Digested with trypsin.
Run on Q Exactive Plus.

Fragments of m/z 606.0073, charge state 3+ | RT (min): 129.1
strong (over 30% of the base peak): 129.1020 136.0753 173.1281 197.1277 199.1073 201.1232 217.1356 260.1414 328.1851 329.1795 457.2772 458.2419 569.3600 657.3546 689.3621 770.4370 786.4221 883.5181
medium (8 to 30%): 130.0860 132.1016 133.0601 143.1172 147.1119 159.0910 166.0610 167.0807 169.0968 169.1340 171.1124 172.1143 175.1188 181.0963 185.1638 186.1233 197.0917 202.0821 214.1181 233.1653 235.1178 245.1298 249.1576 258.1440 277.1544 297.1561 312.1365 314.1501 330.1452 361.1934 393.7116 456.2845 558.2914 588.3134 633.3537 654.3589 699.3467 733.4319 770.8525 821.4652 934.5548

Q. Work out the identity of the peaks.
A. 786.4221 -> y7, 770.4370 -> b7, 329.1795 -> y3, 657.3546 -> b6, 883.5181 -> b8, 458.2419 -> y8-H2O++, 328.1851 -> int DVI, 457.2772 -> y4, 689.3621 -> y6, 133.0601 -> y1, 312.1365 -> int PTM-H2O, 214.1181 -> y2-H2O, 654.3589 -> int PTMKPV, 393.7116 -> y7++, 297.1561 -> b3-H2O, 330.1452 -> int PTM, 202.0821 -> b2, 558.2914 -> b5, 588.3134 -> y5

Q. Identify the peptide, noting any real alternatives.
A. NSIKDVILFPTMKPVN (0.99)

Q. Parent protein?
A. Lysine--tRNA ligase (PBANKA_1362900, A0A509AT80), residues 563 to 578.

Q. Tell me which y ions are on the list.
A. y1, y3, y4, y5, y6 and y7.

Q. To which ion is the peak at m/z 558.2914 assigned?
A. m/z 558.2914: b5, the first 5 residues (NSIKD), charge 1+.

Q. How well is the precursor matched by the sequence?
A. We calculate m/z 606.0061, so the error is +2.0 ppm.